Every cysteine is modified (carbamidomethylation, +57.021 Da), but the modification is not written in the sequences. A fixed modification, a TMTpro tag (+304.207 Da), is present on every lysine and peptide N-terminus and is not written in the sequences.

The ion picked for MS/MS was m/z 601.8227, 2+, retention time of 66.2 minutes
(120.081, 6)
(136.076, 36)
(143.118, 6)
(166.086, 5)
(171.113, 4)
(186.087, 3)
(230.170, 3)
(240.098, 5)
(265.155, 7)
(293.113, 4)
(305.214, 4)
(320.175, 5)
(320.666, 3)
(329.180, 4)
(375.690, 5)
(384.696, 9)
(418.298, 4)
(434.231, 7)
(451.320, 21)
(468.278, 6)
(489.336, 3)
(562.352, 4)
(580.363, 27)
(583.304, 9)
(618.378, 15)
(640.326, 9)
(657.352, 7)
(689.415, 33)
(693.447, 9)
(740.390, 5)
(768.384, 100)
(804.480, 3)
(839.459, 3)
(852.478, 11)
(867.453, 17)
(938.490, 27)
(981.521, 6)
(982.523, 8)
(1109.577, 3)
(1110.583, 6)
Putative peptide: YDGQVAVF (0.99)
Formula: C50[13C]7H84N10[15N]2O16
Precursor error: +0.4 ppm
Bonds covered: 7 of 7
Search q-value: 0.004
Measured neutral mass: 1201.631 Da
Stretches of unproven order: none
Peak annotations: [(120.081, "imm. F"), (136.076, "imm. Y"), (143.118, "internal VA-CO"), (166.086, "y1"), (171.113, "internal VA"), (186.087, "internal GQ"), (265.155, "y2"), (305.214, "tag ion"), (468.278, "b1"), (583.304, "b2"), (640.326, "b3"), (740.390, "a4"), (768.384, "b4"), (839.459, "a5"), (867.453, "b5"), (938.490, "b6")]

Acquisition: Sample: Mus musculus. Peptides were generated by digestion with trypsin. The technique used to fragment the peptides was HCD.